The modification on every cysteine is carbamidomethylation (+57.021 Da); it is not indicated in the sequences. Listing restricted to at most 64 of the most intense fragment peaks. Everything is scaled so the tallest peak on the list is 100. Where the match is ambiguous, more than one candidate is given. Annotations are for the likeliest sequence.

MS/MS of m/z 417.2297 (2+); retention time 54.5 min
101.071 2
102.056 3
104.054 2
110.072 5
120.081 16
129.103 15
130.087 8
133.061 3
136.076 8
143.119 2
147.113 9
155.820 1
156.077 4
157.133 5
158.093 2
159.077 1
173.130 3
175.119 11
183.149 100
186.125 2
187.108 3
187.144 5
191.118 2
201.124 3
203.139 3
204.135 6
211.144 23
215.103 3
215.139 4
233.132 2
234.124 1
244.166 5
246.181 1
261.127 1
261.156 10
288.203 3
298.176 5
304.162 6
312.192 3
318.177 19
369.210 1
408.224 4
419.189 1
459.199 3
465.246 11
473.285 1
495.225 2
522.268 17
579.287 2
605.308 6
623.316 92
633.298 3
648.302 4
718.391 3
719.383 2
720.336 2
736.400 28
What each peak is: {"y1 +K": 147.11, "y2 +G": 204.14, "y3 +G": 261.16, "y4 +G": 318.18, "y5 +F": 465.25, "y6 +G": 522.27, "y7 +T": 623.32, "y8 +I": 736.40, "b2 +PI": 211.14, "b3 +T": 312.19, "b4 +G": 369.21, "y1-H2O": 129.10, "y1-NH3": 130.09, "y2-H2O": 186.13, "y2-NH3": 187.11, "y7-H2O": 605.31, "y8-H2O": 718.39, "a2": 183.15, "p-H2O²⁺": 408.22, "internal-TG": 159.08, "internal-IT-CO": 187.14, "internal-IT": 215.14, "F immonium": 120.08}
Best candidate: PITGFGGGK
Estimated probability: 99%
Runners-up: none
Mods: none
Elemental formula: C38H60N10O11
Share of listed intensity explained: 79%
Cleavages seen: 8 of 8
Order not fixed by the main ion series: none

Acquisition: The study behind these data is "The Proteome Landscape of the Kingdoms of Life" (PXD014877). The sample: organism: Gallus gallus; fraction: high-pH fraction 7. The digestion used trypsin. Fragmentation was carried out by HCD, with Q Exactive as the instrument.